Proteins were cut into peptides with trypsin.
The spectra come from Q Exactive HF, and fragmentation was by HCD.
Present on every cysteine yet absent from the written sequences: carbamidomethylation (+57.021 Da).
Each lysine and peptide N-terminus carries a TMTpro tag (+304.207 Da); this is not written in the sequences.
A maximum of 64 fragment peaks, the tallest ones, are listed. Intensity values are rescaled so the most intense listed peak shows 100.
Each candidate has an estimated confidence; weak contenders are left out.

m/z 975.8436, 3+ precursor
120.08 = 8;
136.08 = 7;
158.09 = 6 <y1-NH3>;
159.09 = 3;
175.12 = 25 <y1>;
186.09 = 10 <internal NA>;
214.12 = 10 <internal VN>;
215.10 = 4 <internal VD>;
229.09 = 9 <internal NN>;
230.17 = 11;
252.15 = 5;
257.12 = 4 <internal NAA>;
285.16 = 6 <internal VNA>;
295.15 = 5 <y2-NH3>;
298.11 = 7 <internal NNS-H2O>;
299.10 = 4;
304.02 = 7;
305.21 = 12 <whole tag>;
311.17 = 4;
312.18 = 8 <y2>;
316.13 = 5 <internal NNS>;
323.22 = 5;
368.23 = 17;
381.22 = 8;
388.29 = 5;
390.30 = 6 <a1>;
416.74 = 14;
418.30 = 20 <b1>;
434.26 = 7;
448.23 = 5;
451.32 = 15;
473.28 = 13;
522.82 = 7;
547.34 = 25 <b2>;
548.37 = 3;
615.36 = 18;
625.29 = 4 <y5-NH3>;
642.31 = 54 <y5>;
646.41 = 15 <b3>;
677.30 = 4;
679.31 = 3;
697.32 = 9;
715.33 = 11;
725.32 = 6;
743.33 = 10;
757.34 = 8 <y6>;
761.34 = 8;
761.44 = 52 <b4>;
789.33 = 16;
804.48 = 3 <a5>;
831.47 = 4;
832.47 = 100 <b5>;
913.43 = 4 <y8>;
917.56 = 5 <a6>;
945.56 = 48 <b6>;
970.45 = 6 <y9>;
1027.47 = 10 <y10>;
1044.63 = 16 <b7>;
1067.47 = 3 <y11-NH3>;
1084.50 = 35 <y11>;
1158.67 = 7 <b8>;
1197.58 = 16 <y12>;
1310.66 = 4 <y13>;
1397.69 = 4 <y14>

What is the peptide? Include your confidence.
LEVDAIVNAANNSLLGGGGVDGCIHR [confident, 99%]

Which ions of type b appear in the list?
b1, b2, b3, b4, b5, b6, b7 and b8.